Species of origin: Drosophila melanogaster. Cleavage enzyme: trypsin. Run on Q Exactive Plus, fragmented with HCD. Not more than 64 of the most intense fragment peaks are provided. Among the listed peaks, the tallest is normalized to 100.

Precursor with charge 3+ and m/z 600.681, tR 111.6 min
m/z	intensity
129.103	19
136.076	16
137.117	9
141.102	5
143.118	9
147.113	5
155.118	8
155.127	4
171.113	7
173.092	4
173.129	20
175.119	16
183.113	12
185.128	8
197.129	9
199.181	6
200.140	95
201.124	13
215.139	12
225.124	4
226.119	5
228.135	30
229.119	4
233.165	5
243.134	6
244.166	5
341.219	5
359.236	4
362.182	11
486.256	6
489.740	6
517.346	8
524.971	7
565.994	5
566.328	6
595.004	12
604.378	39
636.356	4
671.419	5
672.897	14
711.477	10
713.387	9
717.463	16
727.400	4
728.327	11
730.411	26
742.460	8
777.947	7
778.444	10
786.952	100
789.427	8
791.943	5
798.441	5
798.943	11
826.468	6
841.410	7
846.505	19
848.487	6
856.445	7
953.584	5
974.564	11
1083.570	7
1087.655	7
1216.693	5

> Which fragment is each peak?
y(1) +R = 175.119 | y(4) +TLK = 517.346 | y(5) +S = 604.378 | y(6) +I = 717.463 | y(6) 2+ = 359.236 | y(7) +E = 846.505 | y(8) +Q = 974.564 | y(9) +I = 1087.655 | y(10) +E = 1216.693 | y(11) 2+ +K = 672.897 | y(12) 2+ +D = 730.411 | y(13) 2+ +L = 786.952 | y(13) 3+ = 524.971 | b(2) +NI = 228.135 | b(3) +L = 341.219 | b(6) +DKE = 713.387 | b(7) +I = 826.468 | b(9) +QE = 1083.570 | y(13)-H2O 2+ = 777.947 | y(13)-NH3 2+ = 778.444 | b(5)-H2O = 566.328 | a(2) = 200.140 | precursor-NH3 3+ = 595.004 | int(IS-CO) = 173.129 | int(IS-H2O) = 183.113 | int(TL-H2O) = 197.129 | int(IS) = 201.124 | int(TL) = 215.139 | int(EI-H2O) = 225.124 | int(LD) = 229.119 | int(EI) = 243.134 | int(LDKE) = 486.256

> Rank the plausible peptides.
NILDKEIQEISTLKR
Probability: 0.99